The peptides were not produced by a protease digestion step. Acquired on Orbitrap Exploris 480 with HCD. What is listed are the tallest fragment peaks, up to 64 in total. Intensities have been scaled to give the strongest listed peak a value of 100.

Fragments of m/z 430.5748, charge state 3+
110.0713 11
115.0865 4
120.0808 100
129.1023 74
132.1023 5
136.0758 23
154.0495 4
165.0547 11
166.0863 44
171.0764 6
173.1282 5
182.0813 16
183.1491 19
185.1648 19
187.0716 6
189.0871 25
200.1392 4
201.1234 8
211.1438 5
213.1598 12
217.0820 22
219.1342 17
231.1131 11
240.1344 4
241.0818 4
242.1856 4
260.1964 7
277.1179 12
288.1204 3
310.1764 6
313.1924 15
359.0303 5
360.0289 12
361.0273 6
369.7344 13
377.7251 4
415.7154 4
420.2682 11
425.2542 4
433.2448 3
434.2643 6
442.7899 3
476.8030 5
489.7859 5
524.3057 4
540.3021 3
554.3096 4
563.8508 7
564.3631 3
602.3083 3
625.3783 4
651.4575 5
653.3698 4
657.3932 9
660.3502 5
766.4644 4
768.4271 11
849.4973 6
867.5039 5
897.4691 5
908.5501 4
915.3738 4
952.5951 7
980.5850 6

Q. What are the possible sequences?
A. {"SEAKKLPIQEF": 0.99}

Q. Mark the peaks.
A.
- 166.0863: y1
- 217.0820: b2
- 288.1204: b3
- 657.3932: b6
- 377.7251: b7^2
- 434.2643: b8^2
- 277.1179: y2-H2O
- 489.7859: b9-NH3^2
- 554.3096: b10-NH3^2
- 189.0871: a2
- 120.0808: imm(F)